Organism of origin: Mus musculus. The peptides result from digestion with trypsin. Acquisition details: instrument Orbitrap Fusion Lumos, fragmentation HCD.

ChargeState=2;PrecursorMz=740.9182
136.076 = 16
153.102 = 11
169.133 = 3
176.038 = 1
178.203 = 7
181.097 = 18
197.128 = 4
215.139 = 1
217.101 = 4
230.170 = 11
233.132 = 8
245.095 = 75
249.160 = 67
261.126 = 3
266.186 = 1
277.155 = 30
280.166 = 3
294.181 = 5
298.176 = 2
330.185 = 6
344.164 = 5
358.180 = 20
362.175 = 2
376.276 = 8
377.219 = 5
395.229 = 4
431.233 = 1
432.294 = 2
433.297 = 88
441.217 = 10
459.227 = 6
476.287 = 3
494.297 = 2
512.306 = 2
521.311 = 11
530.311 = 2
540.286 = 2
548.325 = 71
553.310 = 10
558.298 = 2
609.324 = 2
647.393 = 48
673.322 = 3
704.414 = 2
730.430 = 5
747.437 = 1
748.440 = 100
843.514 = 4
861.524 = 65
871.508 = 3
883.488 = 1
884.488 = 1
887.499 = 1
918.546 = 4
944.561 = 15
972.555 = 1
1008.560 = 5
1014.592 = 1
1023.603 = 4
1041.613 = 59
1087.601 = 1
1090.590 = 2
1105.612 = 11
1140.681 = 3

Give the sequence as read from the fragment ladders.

The 2+ precursor ion, m/z 740.9182, has neutral mass 1479.822 Da.

The y series goes from the C-terminus, and its starting value is water plus a proton (19.018):
y1 376.276: +357.258 = K(+229.16)
y2 433.297: +57.021 = G
y3 548.325: +115.028 = D
y4 647.393: +99.068 = V
y5 748.440: +101.047 = T
y6 861.524: +113.084 = L/I
y7 1008.560: +147.036 = M(+15.99)
y8 1105.612: +97.052 = P
MH+ minus the last y ion: 375.22 = unidentified residues

So far the sequence reads [375.22 Da]PM[Oxidation]LTVDGK[TMT6plex], with masses in place of the unread parts. Mass does not tell L from I, so L stands for either.

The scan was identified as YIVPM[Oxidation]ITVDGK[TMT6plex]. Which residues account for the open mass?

375.22: YIV, 375.216 by calculation
The whole peptide comes to 1479.821 Da, against 1479.822 measured.

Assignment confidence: firm, 99%
Peak labels: [(136.076, "imm Y"), (169.133, "int VP-CO"), (197.128, "int VP"), (215.139, "int IT"), (217.101, "int PM[Oxidation]-CO"), (230.170, "tag ion"), (233.132, "int M[Oxidation]I-CO"), (245.095, "int PM[Oxidation]"), (249.160, "a2"), (261.126, "int M[Oxidation]I"), (277.155, "b2"), (344.164, "int VPM[Oxidation]"), (358.180, "int PM[Oxidation]I"), (362.175, "int M[Oxidation]IT"), (376.276, "y1"), (433.297, "y2"), (459.227, "int PM[Oxidation]IT"), (521.311, "y8-CH4SO 2+"), (530.311, "y3-H2O"), (548.325, "y3"), (553.310, "y8 2+"), (558.298, "int PM[Oxidation]ITV"), (647.393, "y4"), (673.322, "int PM[Oxidation]ITVD"), (730.430, "y5-H2O"), (748.440, "y5"), (843.514, "y6-H2O"), (861.524, "y6"), (944.561, "y7-CH4SO"), (1008.560, "y7"), (1041.613, "y8-CH4SO"), (1087.601, "y8-H2O"), (1105.612, "y8"), (1140.681, "y9-CH4SO")]